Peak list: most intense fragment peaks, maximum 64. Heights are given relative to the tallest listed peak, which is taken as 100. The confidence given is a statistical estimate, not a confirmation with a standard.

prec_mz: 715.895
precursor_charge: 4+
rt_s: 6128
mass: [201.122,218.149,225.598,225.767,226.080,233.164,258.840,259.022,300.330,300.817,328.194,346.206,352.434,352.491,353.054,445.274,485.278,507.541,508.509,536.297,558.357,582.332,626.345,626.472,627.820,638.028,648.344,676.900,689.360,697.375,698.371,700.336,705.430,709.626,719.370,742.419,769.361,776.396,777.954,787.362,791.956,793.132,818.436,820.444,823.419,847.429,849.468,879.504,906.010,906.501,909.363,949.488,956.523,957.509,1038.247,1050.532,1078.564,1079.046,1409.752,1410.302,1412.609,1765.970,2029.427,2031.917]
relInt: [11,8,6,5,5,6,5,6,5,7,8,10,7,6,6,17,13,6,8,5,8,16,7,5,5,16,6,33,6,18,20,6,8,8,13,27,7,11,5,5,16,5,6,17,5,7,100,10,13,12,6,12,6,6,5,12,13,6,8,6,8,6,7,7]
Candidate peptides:
#1 RLLLPLFREVDMVDITEDFLVQAK - 99%
Modifications: none
Calculated monoisotopic mass: 2859.5568 Da
Share of listed intensity explained: 50%
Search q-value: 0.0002
Precursor neutral mass: 2859.551 Da
Interpreted peaks: 218.149 (y2), 346.206 (y3), 445.274 (y4), 558.357 (y5), 705.430 (y6), 820.444 (y7), 949.488 (y8), 1050.532 (y9), 689.360 (y12++), 676.900 (b11++), 742.419 (b12++), 791.956 (b13++), 849.468 (b14++), 906.010 (b15++), 956.523 (b16++), 638.028 (b16+++), 1078.564 (b18++), 201.122 (y2-NH3), 328.194 (y3-H2O)

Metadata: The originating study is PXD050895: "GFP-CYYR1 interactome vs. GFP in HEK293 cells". Taxon: Homo sapiens. enzyme=trypsin. Run on Q Exactive HF-X, fragmented with HCD.